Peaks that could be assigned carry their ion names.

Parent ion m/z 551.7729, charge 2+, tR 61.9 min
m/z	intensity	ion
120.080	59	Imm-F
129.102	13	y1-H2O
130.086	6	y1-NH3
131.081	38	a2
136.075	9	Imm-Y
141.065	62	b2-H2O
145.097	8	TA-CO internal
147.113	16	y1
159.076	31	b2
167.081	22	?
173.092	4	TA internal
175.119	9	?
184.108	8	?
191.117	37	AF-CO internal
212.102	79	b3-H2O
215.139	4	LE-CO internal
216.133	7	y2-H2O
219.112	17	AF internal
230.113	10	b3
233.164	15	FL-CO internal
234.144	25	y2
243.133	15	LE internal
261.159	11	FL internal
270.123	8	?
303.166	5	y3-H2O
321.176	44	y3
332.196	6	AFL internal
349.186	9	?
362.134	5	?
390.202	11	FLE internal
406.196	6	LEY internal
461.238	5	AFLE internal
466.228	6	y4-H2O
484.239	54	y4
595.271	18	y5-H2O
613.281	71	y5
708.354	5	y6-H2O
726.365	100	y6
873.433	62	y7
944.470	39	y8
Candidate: GTAFLEYSSK
Confidence: near certain
Modified residues: none | Calculated mass: 1101.5342 Da | Precursor mass error: -2.7 ppm | Matched intensity: 94% | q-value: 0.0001 | Measured neutral mass: 1101.531 Da

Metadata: Species: Marchantia polymorpha. The proteins were cleaved with trypsin. Fragment spectra were generated by HCD and measured on Orbitrap Exploris 480.